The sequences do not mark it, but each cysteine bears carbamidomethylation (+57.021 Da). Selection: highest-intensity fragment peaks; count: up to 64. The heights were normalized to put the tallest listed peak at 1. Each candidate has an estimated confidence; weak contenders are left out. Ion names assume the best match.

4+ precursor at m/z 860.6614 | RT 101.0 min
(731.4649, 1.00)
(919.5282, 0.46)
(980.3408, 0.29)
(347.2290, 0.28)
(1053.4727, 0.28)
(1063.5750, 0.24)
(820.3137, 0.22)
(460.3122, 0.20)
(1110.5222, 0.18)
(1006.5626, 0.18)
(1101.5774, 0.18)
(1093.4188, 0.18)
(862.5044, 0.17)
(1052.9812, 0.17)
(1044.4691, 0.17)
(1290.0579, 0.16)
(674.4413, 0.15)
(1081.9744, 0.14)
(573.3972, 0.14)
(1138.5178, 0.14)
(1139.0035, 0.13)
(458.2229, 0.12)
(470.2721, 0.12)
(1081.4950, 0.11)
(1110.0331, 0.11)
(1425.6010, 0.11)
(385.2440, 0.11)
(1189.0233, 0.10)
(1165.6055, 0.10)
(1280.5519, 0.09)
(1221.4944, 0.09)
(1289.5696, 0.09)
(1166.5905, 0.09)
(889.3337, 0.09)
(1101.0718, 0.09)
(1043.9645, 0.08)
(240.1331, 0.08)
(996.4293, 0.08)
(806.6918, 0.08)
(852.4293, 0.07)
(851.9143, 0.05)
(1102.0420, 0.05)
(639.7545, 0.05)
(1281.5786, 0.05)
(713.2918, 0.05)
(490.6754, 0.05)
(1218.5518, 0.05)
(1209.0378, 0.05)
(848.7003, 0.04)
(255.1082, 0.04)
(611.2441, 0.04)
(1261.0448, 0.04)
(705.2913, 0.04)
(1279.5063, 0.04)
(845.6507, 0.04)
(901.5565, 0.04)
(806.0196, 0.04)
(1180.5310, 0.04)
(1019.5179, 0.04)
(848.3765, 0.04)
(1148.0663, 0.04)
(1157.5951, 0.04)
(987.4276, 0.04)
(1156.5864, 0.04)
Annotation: 347.2290 y3 +ISK | 460.3122 y4 +L | 573.3972 y5 +L | 674.4413 y6 +T | 731.4649 y7 +G | 862.5044 y8 +M | 919.5282 y9 +G | 1006.5626 y10 +S | 1063.5750 y11 +G | 458.2229 b4 | 705.2913 b6 +SC | 820.3137 b7 +D | 980.3408 b8 +C | 490.6754 b8++ | 1093.4188 b9 +I | 1221.4944 b10 +Q | 611.2441 b10++ | 639.7545 b11++ +G | 1425.6010 b12 +F | 713.2918 b12++ | 996.4293 b17++ | 1052.9812 b18++ +L | 1081.4950 b19++ +G | 1138.5178 b21++ +GG | 1189.0233 b22++ +T | 1261.0448 b24++ +GS | 1289.5696 b25++ +G | 1101.0718 y23-H2O++ | 1101.5774 y23-NH3++ | 1165.6055 y24-NH3++ | 240.1331 b2-H2O | 987.4276 b17-H2O++ | 1043.9645 b18-H2O++ | 1044.4691 b18-NH3++ | 1180.5310 b22-NH3++ | 1209.0378 b23-NH3++ | 1280.5519 b25-H2O++ | 385.2440 int GTLL
Call: KEAESCDCIQGFQLTHSLGGGTGSGMGTLLISK
Conf.: low
Other possibilities: KEAESCDCLQGFQLTHSLGGGTGSGMGTLLISK (low)
Precursor neutral mass: 3438.616 Da

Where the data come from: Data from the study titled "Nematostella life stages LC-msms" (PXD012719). Taxonomy: Nematostella vectensis. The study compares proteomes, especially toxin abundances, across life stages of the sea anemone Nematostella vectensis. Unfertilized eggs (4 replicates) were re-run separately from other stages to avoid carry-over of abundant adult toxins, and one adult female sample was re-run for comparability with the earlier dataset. Enzyme used for proteolysis: trypsin. Instrument used: Q Exactive. Fragmentation used: HCD.